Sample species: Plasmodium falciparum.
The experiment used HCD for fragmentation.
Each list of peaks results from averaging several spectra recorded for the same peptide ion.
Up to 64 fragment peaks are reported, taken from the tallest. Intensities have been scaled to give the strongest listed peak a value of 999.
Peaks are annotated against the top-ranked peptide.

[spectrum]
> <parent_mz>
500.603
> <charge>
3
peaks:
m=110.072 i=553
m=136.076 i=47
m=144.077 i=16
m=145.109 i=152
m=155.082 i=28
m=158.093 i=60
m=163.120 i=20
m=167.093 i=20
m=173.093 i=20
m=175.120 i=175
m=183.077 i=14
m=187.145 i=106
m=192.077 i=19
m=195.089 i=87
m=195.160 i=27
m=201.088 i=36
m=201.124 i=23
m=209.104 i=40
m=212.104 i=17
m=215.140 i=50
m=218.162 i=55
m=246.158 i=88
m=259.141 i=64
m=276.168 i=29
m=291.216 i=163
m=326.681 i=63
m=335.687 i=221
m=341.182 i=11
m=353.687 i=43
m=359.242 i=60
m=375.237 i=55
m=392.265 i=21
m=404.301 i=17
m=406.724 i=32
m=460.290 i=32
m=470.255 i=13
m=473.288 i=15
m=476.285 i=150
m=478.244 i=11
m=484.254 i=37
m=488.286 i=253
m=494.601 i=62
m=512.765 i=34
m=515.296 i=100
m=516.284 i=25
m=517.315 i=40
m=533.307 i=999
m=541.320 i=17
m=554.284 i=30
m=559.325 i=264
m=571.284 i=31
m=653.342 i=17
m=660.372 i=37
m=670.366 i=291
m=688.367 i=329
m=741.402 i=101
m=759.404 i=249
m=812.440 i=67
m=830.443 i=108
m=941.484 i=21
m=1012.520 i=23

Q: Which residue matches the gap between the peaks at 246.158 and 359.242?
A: Taking the difference yields 113.084, in agreement with leucine or isoleucine (L/I), residue mass 113.084.

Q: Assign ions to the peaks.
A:
110.072  immonium H
145.109  whole tag
158.093  y1-NH3+
167.093  int. HG-CO
173.093  int. EA-CO
175.120  y1+
183.077  int. EA-H2O
195.089  int. HG
201.088  int. EA
201.124  int. TV
209.104  int. AH
218.162  a1+
246.158  b1+
259.141  y2-NH3+
276.168  y2+
326.681  y6-H2O++
335.687  y6++
359.242  b2+
375.237  y3+
406.724  y8++
460.290  a3+
476.285  y4+
484.254  b8++
488.286  b3+
494.601  p-H2O+++
512.765  b9++
515.296  y5-H2O+
516.284  y5-NH3+
533.307  y5+
554.284  b10-H2O++
559.325  b4+
571.284  y11++
653.342  y6-NH3+
660.372  a5+
670.366  y6+
688.367  b5+
741.402  y7+
759.404  b6+
812.440  y8+
830.443  b7+
941.484  y9+
1012.520  y10+

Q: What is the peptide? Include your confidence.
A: (itraq4)-TIEAEAAHGTVTR (almost certain)

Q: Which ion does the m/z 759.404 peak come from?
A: Ion: b6+. m/z: 759.404. Corresponds to the first 6 residues (TIEAEA), charge 1+.